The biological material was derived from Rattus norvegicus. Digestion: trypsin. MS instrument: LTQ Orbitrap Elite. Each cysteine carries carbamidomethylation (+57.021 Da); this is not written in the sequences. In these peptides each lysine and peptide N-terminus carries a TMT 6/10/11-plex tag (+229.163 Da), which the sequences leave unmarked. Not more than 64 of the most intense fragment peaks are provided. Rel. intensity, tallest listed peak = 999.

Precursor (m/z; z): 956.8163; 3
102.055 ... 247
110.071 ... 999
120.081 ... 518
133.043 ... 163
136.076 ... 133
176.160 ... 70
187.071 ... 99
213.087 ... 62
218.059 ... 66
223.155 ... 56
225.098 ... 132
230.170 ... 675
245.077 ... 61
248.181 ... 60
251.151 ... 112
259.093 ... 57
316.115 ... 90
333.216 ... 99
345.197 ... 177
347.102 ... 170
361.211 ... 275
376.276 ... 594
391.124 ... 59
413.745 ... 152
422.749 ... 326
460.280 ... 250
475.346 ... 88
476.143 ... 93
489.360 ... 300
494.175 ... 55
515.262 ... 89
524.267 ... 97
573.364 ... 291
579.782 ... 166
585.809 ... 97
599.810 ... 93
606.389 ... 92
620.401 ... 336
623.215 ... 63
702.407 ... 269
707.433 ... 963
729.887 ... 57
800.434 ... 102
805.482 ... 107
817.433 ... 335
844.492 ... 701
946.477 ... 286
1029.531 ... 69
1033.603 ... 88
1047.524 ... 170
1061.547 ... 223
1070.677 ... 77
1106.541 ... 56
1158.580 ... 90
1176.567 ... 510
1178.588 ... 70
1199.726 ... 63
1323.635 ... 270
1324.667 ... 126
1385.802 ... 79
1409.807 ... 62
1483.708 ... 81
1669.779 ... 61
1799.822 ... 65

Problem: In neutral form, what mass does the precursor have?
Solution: 2867.427 Da. Working: subtract the proton mass 1.00728 from the m/z, then multiply by 3.

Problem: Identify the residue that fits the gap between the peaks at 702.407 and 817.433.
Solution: Spacing 115.026 -> aspartate (D), residue mass 115.027.

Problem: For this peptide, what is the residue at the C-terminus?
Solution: Lysine, symbol K.

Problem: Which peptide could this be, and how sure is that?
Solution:
#1 MVIEDETEFCGEELLHSMLK [high]

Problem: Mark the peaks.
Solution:
ion	m/z
y1	376.276
y2	489.360
y3	620.401
y4	707.433
y5	844.492
y5^2	422.749
b1	361.211
b2	460.280
b3	573.364
b4	702.407
b5	817.433
b6	946.477
b7	1047.524
b8	1176.567
b9	1323.635
y5-H2O^2	413.745
a1	333.216
int(GE)	187.071
int(CG)	218.059
int(LH-CO)	223.155
int(HS)	225.098
int(ED)	245.077
int(LH)	251.151
int(EE)	259.093
int(GEE)	316.115
int(CGE)	347.102
int(CGEE)	476.143
imm. E	102.055
imm. H	110.071
imm. F	120.081
imm. C(cam)	133.043
tag ion	230.170

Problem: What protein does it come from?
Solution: Cap-specific mRNA (nucleoside-2'-O-)-methyltransferase 1 (Cmtr1, Q5U2Z5), residues 181 to 200.

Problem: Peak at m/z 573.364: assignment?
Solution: The identity of the m/z 573.364 peak is b3: the first 3 residues (MVI), charge 1+.

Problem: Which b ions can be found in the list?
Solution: b1, b2, b3, b4, b5, b6, b7, b8 and b9.

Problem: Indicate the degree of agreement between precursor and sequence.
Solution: Since the calculated m/z is 956.8126, the error works out to +3.8 ppm.